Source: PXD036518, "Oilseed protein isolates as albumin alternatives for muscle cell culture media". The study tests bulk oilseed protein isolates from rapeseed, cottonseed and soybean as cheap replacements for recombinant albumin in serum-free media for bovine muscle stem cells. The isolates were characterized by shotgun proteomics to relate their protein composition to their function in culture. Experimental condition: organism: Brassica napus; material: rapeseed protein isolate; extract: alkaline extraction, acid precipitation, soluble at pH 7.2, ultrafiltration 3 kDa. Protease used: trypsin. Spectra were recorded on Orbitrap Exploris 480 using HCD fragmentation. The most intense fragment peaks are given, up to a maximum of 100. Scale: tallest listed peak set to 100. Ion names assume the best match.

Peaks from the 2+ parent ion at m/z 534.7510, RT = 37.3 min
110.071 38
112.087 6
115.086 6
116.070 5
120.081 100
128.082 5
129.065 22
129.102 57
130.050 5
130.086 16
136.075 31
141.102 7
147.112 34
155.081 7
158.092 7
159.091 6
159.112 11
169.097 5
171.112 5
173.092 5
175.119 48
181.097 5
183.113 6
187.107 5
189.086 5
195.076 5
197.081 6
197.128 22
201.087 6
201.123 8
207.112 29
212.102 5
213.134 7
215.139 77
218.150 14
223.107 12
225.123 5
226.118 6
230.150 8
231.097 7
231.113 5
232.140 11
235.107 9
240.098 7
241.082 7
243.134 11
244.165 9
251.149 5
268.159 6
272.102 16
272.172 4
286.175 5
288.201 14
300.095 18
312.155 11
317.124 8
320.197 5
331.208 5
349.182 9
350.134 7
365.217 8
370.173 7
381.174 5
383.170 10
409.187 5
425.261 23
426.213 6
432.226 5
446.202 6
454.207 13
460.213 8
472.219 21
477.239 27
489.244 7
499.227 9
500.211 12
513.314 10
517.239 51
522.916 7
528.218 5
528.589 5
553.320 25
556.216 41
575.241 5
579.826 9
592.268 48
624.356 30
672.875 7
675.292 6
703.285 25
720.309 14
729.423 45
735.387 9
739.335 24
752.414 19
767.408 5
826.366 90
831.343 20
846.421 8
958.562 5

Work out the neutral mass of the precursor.
The expression (m/z − 1.00728) × 2 evaluates to 1067.487 Da.

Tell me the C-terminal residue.
R, arginine.

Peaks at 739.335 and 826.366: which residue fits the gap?
The step is 87.031; serine (S) has residue mass 87.032 and matches it.

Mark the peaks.
175.119 y1 | 349.182 y3 | 739.335 y6 | 370.173 y6++ | 826.366 y7 | 243.134 b2 | 158.092 y1-NH3 | 460.213 y4-NH3 | 575.241 y5-NH3 | 225.123 b2-H2O | 312.155 b3-H2O | 703.285 b6-NH3 | 215.139 a2 | 350.134 internal-SFD | 112.087 R-NH3 immonium | 120.081 F immonium

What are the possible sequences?
- EISFDQSSR - 0.99

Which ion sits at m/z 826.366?
m/z 826.366 is labelled y7, which refers to the last 7 residues (SFDQSSR), charge 1+.

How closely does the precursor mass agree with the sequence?
The calculated m/z equals 534.7515; accordingly, the error equals -0.8 ppm.